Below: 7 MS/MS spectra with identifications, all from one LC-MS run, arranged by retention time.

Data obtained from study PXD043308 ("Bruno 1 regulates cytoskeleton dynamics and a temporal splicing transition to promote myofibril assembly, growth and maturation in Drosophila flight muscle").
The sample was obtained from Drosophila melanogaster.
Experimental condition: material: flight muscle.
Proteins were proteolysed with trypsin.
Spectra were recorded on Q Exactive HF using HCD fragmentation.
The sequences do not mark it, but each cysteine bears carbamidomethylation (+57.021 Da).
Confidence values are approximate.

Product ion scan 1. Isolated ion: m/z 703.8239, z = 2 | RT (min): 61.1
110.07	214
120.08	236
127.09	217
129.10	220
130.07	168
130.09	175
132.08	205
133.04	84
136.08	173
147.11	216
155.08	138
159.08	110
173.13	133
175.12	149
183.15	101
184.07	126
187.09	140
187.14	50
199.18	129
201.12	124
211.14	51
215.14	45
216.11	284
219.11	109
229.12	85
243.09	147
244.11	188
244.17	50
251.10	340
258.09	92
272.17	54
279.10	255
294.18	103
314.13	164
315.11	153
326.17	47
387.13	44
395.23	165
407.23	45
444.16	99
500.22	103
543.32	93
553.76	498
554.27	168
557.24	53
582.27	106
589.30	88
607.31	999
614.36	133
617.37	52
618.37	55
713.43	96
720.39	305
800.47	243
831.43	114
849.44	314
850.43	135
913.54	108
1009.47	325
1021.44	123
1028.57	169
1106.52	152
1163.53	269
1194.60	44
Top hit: GWGPCELPDTFK
Chance of being right: 99%
Also possible: -
Ion assignments:
110.07	214	unassigned
120.08	236	immonium F
127.09	217	int GP-CO
129.10	220	y1-H2O
130.07	168	unassigned
130.09	175	y1-NH3
132.08	205	unassigned
133.04	84	immonium C(cam)
136.08	173	unassigned
147.11	216	y1
155.08	138	int GP
159.08	110	unassigned
173.13	133	unassigned
175.12	149	unassigned
183.15	101	int LP-CO
184.07	126	unassigned
187.09	140	unassigned
187.14	50	unassigned
199.18	129	unassigned
201.12	124	unassigned
211.14	51	int LP
215.14	45	unassigned
216.11	284	a2
219.11	109	unassigned
229.12	85	unassigned
243.09	147	unassigned
244.11	188	b2
244.17	50	unassigned
251.10	340	unassigned
258.09	92	int PC
272.17	54	unassigned
279.10	255	unassigned
294.18	103	y2
314.13	164	int PDT
315.11	153	unassigned
326.17	47	int LPD
387.13	44	unassigned
395.23	165	y3
407.23	45	unassigned
444.16	99	int GPCE
500.22	103	int PCEL
543.32	93	unassigned
553.76	498	y9²⁺
554.27	168	unassigned
557.24	53	unassigned
582.27	106	y10²⁺
589.30	88	y5-H2O
607.31	999	y5
614.36	133	unassigned
617.37	52	unassigned
618.37	55	unassigned
713.43	96	unassigned
720.39	305	y6
800.47	243	unassigned
831.43	114	y7-H2O
849.44	314	y7
850.43	135	unassigned
913.54	108	unassigned
1009.47	325	y8
1021.44	123	unassigned
1028.57	169	unassigned
1106.52	152	y9
1163.53	269	y10
1194.60	44	unassigned
Apparently also in the isolation window: DYVDISVAVATPR, charge 2, m/z 703.37; its peaks: y1 at 175.12 | y2 at 272.17 | b2 at 279.10 | y5 at 543.32 | y6 at 614.36 | y7 at 713.43 | y8 at 800.47 | y9 at 913.54 | y10 at 1028.57

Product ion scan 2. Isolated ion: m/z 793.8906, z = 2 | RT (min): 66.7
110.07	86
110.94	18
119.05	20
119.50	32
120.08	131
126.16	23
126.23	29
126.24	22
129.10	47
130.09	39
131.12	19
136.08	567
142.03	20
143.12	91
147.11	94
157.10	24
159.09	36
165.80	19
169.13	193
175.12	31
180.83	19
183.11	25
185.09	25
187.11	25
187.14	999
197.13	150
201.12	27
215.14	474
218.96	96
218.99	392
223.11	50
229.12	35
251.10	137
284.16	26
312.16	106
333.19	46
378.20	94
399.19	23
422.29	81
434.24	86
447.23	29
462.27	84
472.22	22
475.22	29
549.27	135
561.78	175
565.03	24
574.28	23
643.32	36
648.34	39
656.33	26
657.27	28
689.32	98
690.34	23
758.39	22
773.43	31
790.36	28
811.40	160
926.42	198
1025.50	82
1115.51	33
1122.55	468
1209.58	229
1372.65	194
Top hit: TLYSPVDYVDTWK
Chance of being right: 99%
Also possible: -
Ion assignments:
110.07	86	unassigned
110.94	18	unassigned
119.05	20	unassigned
119.50	32	unassigned
120.08	131	unassigned
126.16	23	unassigned
126.23	29	unassigned
126.24	22	unassigned
129.10	47	y1-H2O
130.09	39	y1-NH3
131.12	19	unassigned
136.08	567	immonium Y
142.03	20	unassigned
143.12	91	unassigned
147.11	94	y1
157.10	24	int SP-CO
159.09	36	immonium W
165.80	19	unassigned
169.13	193	unassigned
175.12	31	unassigned
180.83	19	unassigned
183.11	25	unassigned
185.09	25	int SP
187.11	25	unassigned
187.14	999	a2
197.13	150	b2-H2O
201.12	27	unassigned
215.14	474	b2
218.96	96	unassigned
218.99	392	unassigned
223.11	50	int YS-CO
229.12	35	unassigned
251.10	137	int YS
284.16	26	int SPV
312.16	106	int PVD
333.19	46	y2
378.20	94	b3
399.19	23	int SPVD
422.29	81	unassigned
434.24	86	y3
447.23	29	b4-H2O
462.27	84	unassigned
472.22	22	unassigned
475.22	29	int PVDY
549.27	135	y4
561.78	175	y9²⁺
565.03	24	unassigned
574.28	23	unassigned
643.32	36	unassigned
648.34	39	y5
656.33	26	unassigned
657.27	28	unassigned
689.32	98	int PVDYVD
690.34	23	unassigned
758.39	22	unassigned
773.43	31	unassigned
790.36	28	unassigned
811.40	160	y6
926.42	198	y7
1025.50	82	y8
1115.51	33	unassigned
1122.55	468	y9
1209.58	229	y10
1372.65	194	y11

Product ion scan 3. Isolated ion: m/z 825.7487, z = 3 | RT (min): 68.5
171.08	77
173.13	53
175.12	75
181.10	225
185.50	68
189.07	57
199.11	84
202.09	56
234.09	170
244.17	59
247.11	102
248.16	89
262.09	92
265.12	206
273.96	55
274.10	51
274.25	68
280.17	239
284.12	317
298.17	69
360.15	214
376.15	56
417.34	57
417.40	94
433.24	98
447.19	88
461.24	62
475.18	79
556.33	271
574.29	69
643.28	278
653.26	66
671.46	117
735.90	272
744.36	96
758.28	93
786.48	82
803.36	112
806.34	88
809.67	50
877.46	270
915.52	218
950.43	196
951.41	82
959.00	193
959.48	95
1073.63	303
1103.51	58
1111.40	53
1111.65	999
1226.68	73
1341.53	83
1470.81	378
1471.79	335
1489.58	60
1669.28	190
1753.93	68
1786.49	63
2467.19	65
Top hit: CTPTVYPADPFDPVEDAAILRK
Chance of being right: 90%
Also possible: -
Ion assignments:
171.08	77	unassigned
173.13	53	unassigned
175.12	75	unassigned
181.10	225	unassigned
185.50	68	unassigned
189.07	57	unassigned
199.11	84	unassigned
202.09	56	unassigned
234.09	170	a2
244.17	59	unassigned
247.11	102	unassigned
248.16	89	unassigned
262.09	92	b2
265.12	206	unassigned
273.96	55	unassigned
274.10	51	unassigned
274.25	68	unassigned
280.17	239	int PTV-H2O
284.12	317	int PAD
298.17	69	int PTV
360.15	214	int DPF
376.15	56	unassigned
417.34	57	unassigned
417.40	94	unassigned
433.24	98	unassigned
447.19	88	int YPAD
461.24	62	int PTVY
475.18	79	unassigned
556.33	271	y10²⁺
574.29	69	unassigned
643.28	278	int PADPFD
653.26	66	unassigned
671.46	117	y6
735.90	272	y13²⁺
744.36	96	unassigned
758.28	93	unassigned
786.48	82	y7
803.36	112	unassigned
806.34	88	unassigned
809.67	50	unassigned
877.46	270	y16²⁺
915.52	218	y8
950.43	196	unassigned
951.41	82	unassigned
959.00	193	y17²⁺
959.48	95	unassigned
1073.63	303	unassigned
1103.51	58	unassigned
1111.40	53	unassigned
1111.65	999	y10
1226.68	73	y11
1341.53	83	unassigned
1470.81	378	y13
1471.79	335	unassigned
1489.58	60	unassigned
1669.28	190	unassigned
1753.93	68	y16
1786.49	63	unassigned
2467.19	65	unassigned

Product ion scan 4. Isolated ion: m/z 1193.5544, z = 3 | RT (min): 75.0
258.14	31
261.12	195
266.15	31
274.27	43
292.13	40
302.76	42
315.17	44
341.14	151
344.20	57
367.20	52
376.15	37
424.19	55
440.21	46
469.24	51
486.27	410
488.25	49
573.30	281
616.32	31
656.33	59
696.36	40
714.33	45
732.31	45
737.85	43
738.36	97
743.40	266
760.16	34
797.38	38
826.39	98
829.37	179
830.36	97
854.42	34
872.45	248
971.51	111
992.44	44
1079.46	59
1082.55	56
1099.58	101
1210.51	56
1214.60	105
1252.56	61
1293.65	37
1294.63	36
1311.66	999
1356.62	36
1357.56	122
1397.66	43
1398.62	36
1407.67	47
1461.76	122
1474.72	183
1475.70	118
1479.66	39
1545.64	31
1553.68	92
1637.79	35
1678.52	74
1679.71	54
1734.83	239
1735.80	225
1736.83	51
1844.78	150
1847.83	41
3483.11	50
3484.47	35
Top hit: FGSPVFMSYPHFFNADPYYPDQVEGLSPNQK
Chance of being right: 90%
Also possible: -
Ion assignments:
258.14	31	y2-NH3
261.12	195	int YP
266.15	31	unassigned
274.27	43	unassigned
292.13	40	b3
302.76	42	unassigned
315.17	44	unassigned
341.14	151	int PDQ
344.20	57	int PVF
367.20	52	unassigned
376.15	37	int DPY
424.19	55	int PYY
440.21	46	int PDQV
469.24	51	y4-NH3
486.27	410	y4
488.25	49	b5
573.30	281	y5
616.32	31	unassigned
656.33	59	y12²⁺
696.36	40	unassigned
714.33	45	int PHFFNA
732.31	45	unassigned
737.85	43	y13²⁺
738.36	97	unassigned
743.40	266	y7
760.16	34	unassigned
797.38	38	unassigned
826.39	98	unassigned
829.37	179	unassigned
830.36	97	unassigned
854.42	34	y8-H2O
872.45	248	y8
971.51	111	y9
992.44	44	unassigned
1079.46	59	unassigned
1082.55	56	y10-NH3
1099.58	101	y10
1210.51	56	unassigned
1214.60	105	y11
1252.56	61	unassigned
1293.65	37	y12-H2O
1294.63	36	y12-NH3
1311.66	999	y12
1356.62	36	unassigned
1357.56	122	unassigned
1397.66	43	b12
1398.62	36	y24-NH3²⁺
1407.67	47	unassigned
1461.76	122	unassigned
1474.72	183	y13
1475.70	118	unassigned
1479.66	39	unassigned
1545.64	31	unassigned
1553.68	92	unassigned
1637.79	35	y14
1678.52	74	unassigned
1679.71	54	unassigned
1734.83	239	y15
1735.80	225	unassigned
1736.83	51	unassigned
1844.78	150	b16
1847.83	41	unassigned
3483.11	50	unassigned
3484.47	35	unassigned

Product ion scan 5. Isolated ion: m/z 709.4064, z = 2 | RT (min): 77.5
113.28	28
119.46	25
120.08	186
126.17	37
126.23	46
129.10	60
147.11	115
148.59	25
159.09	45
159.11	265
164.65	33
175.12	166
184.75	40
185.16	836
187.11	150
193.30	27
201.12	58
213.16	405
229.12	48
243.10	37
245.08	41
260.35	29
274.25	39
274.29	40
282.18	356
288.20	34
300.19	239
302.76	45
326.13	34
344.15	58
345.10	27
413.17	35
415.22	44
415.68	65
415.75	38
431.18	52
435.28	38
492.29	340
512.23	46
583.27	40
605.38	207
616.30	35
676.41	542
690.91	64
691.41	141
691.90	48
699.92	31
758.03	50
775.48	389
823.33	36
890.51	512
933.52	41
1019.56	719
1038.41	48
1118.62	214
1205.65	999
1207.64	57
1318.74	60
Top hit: VLSVEDVALGFIR
Chance of being right: 99%
Also possible: -
Ion assignments:
113.28	28	unassigned
119.46	25	unassigned
120.08	186	immonium F
126.17	37	unassigned
126.23	46	unassigned
129.10	60	unassigned
147.11	115	unassigned
148.59	25	unassigned
159.09	45	unassigned
159.11	265	int SV-CO
164.65	33	unassigned
175.12	166	y1
184.75	40	unassigned
185.16	836	a2
187.11	150	int SV
193.30	27	unassigned
201.12	58	int LS
213.16	405	b2
229.12	48	int VE
243.10	37	unassigned
245.08	41	int ED
260.35	29	unassigned
274.25	39	unassigned
274.29	40	unassigned
282.18	356	b3-H2O
288.20	34	y2
300.19	239	b3
302.76	45	unassigned
326.13	34	unassigned
344.15	58	int VED
345.10	27	unassigned
413.17	35	unassigned
415.22	44	unassigned
415.68	65	unassigned
415.75	38	unassigned
431.18	52	int SVED
435.28	38	y3
492.29	340	y4
512.23	46	unassigned
583.27	40	unassigned
605.38	207	y5
616.30	35	unassigned
676.41	542	y6
690.91	64	unassigned
691.41	141	unassigned
691.90	48	unassigned
699.92	31	unassigned
758.03	50	unassigned
775.48	389	y7
823.33	36	unassigned
890.51	512	y8
933.52	41	unassigned
1019.56	719	y9
1038.41	48	unassigned
1118.62	214	y10
1205.65	999	y11
1207.64	57	unassigned
1318.74	60	y12

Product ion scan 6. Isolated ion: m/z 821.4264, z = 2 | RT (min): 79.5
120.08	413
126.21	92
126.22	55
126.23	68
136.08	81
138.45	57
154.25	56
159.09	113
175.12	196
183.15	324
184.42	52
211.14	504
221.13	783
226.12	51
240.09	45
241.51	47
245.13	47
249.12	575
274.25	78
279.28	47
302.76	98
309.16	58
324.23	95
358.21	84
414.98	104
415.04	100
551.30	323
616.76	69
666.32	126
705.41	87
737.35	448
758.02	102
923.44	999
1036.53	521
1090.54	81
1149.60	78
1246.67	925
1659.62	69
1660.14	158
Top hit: TFFPLIWADYNVR
Chance of being right: 99%
Also possible: -
Ion assignments:
120.08	413	immonium F
126.21	92	unassigned
126.22	55	unassigned
126.23	68	unassigned
136.08	81	immonium Y
138.45	57	unassigned
154.25	56	unassigned
159.09	113	immonium W
175.12	196	y1
183.15	324	int PL-CO
184.42	52	unassigned
211.14	504	int PL
221.13	783	a2
226.12	51	unassigned
240.09	45	unassigned
241.51	47	unassigned
245.13	47	int FP
249.12	575	b2
274.25	78	unassigned
279.28	47	unassigned
302.76	98	unassigned
309.16	58	unassigned
324.23	95	int PLI
358.21	84	int FPL
414.98	104	unassigned
415.04	100	unassigned
551.30	323	y4
616.76	69	unassigned
666.32	126	y5
705.41	87	unassigned
737.35	448	y6
758.02	102	unassigned
923.44	999	y7
1036.53	521	y8
1090.54	81	unassigned
1149.60	78	y9
1246.67	925	y10
1659.62	69	unassigned
1660.14	158	unassigned

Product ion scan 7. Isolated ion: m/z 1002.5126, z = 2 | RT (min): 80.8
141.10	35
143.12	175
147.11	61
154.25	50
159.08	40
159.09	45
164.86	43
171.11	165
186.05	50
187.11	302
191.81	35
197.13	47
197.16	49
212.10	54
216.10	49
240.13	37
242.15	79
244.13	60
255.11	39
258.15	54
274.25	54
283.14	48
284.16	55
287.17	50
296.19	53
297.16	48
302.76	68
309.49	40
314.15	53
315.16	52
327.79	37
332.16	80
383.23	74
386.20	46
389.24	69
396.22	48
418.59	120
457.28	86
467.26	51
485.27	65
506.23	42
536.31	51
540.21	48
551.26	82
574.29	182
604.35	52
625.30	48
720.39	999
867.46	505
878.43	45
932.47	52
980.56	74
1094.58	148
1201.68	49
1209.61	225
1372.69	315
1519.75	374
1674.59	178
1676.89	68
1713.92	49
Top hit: GLASGVFYDNIFPSFLEK
Chance of being right: 99%
Also possible: -
Ion assignments:
141.10	35	unassigned
143.12	175	a2
147.11	61	y1
154.25	50	unassigned
159.08	40	int AS
159.09	45	unassigned
164.86	43	unassigned
171.11	165	b2
186.05	50	unassigned
187.11	302	unassigned
191.81	35	unassigned
197.13	47	unassigned
197.16	49	unassigned
212.10	54	unassigned
216.10	49	int ASG
240.13	37	unassigned
242.15	79	b3
244.13	60	int SGV
255.11	39	unassigned
258.15	54	y2-H2O
274.25	54	unassigned
283.14	48	unassigned
284.16	55	unassigned
287.17	50	unassigned
296.19	53	unassigned
297.16	48	unassigned
302.76	68	unassigned
309.49	40	unassigned
314.15	53	int FPS-H2O
315.16	52	unassigned
327.79	37	unassigned
332.16	80	int FPS
383.23	74	unassigned
386.20	46	b5
389.24	69	y3
396.22	48	unassigned
418.59	120	unassigned
457.28	86	a6
467.26	51	b6-H2O
485.27	65	b6
506.23	42	int YDNI
536.31	51	y4
540.21	48	int FYDN
551.26	82	unassigned
574.29	182	int PSFLE
604.35	52	unassigned
625.30	48	unassigned
720.39	999	y6
867.46	505	y7
878.43	45	unassigned
932.47	52	unassigned
980.56	74	y8
1094.58	148	y9
1201.68	49	unassigned
1209.61	225	y10
1372.69	315	y11
1519.75	374	y12
1674.59	178	unassigned
1676.89	68	unassigned
1713.92	49	unassigned